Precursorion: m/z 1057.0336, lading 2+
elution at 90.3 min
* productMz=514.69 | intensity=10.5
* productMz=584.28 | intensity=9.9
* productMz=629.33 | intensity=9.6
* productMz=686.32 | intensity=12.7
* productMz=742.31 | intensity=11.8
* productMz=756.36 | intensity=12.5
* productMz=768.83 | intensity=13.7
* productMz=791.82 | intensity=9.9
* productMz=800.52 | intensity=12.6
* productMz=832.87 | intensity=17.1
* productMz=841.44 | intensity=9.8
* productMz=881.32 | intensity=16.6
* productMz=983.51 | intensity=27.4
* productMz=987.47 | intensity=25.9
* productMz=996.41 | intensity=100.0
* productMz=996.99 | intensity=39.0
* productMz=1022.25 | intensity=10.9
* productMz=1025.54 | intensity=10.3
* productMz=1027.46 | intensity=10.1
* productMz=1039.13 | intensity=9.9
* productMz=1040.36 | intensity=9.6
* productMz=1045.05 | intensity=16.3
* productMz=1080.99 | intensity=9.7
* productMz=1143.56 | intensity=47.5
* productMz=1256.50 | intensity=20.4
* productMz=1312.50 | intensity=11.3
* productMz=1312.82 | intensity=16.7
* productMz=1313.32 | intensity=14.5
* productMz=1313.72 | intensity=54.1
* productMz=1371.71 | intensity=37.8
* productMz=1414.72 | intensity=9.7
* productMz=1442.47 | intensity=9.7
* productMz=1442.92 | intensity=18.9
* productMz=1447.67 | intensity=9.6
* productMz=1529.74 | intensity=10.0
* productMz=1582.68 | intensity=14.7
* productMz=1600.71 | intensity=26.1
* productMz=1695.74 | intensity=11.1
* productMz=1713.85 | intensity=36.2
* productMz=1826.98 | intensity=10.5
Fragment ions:
- 584.28: y6
- 742.31: y8 +AS
- 881.32: b6
- 1143.56: b8 +FD
- 1256.50: b9 +L
- 1371.71: b10 +D
- 1442.92: b11 +A
- 1529.74: b12 +S
- 1600.71: b13 +A
- 1713.85: b14 +I
- 1582.68: b13-H2O
- 1695.74: b14-H2O
- 1414.72: a11
Candidate: [TMTpro]-TTTGTDFDLDASAIAVNP
Conf.: 0.90
Next best: none
Chemical formula: C85[13C]7H146N20[15N]2O34; Theoretical neutral mass: 2112.0547 Da; Precursor mass error: -1.0 ppm; Intensity explained: 35%; Backbone bonds with an ion: 8 of 17; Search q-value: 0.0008; Protein match: TerD family protein (J4032_34510, A0ABY3WTD3); Protein positions: 33-50; Neutral mass: 2112.053 Da; Termini: one end was not made by the enzyme; Order not shown by the fragments: T1-D6, F7-D8, A15-P18

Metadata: In terms of species, the sample is from Streptomyces formicae. Conditions of this sample: material: whole-cell biomass; medium: SFM agar; time: 5 days growth. Cleaved with trypsin. Acquired on Orbitrap Eclipse with CID. The fragment scans are low resolution (about ±0.5 m/z).